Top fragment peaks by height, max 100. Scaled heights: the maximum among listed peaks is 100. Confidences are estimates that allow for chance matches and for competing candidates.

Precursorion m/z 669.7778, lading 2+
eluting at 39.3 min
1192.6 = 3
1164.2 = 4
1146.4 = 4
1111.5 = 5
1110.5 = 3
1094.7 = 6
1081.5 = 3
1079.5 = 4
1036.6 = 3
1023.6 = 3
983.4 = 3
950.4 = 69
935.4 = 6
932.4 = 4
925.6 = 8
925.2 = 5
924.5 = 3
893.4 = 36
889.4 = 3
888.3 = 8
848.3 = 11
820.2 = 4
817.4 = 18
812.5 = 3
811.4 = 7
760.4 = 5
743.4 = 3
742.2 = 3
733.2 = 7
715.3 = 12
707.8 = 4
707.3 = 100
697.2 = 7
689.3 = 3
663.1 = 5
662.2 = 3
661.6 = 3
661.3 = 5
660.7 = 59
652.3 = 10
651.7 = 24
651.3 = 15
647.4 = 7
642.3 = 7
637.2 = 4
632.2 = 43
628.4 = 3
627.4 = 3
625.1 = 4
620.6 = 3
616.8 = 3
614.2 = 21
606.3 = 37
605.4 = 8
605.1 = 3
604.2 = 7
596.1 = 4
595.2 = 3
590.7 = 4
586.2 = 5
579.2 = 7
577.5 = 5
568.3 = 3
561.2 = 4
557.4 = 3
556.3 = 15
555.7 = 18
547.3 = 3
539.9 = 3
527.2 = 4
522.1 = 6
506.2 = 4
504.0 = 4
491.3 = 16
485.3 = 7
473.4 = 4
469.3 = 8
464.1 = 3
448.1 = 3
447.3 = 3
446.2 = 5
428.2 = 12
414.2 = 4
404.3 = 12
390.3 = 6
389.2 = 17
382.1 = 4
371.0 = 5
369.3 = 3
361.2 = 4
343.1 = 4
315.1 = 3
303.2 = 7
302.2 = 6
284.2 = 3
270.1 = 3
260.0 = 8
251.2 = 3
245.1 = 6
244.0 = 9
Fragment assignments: 303.2 y3 +GAR; 404.3 y4 +T; 491.3 y5 +S; 606.3 y6 +D; 707.3 y7 +T; 893.4 y8 +W; 950.4 y9 +G; 1079.5 y10 +E; 260.0 b3 +SGD; 389.2 b4 +E; 446.2 b5 +G; 632.2 b6 +W; 733.2 b7 +T; 848.3 b8 +D; 935.4 b9 +S; 689.3 y7-H2O; 428.2 b5-H2O; 614.2 b6-H2O; 715.3 b7-H2O; 1146.4 b12-H2O; 361.2 a4; 660.7 parent-H2O++; 390.3 b4 isotope
Possible identities:
- SGDEGWTDSTGAR 99%
Species: Prymnesium parvum | Order not shown by the fragments: S1-D3, G11-R13

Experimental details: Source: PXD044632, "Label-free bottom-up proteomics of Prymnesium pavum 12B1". In terms of species, the sample is from Prymnesium parvum. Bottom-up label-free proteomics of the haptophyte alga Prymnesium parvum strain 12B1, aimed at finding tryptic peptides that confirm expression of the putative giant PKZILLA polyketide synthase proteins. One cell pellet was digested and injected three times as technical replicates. Digested with trypsin. MS2 spectra: CID, acquired on Orbitrap Fusion. Fragment m/z values are accurate only to about 0.5.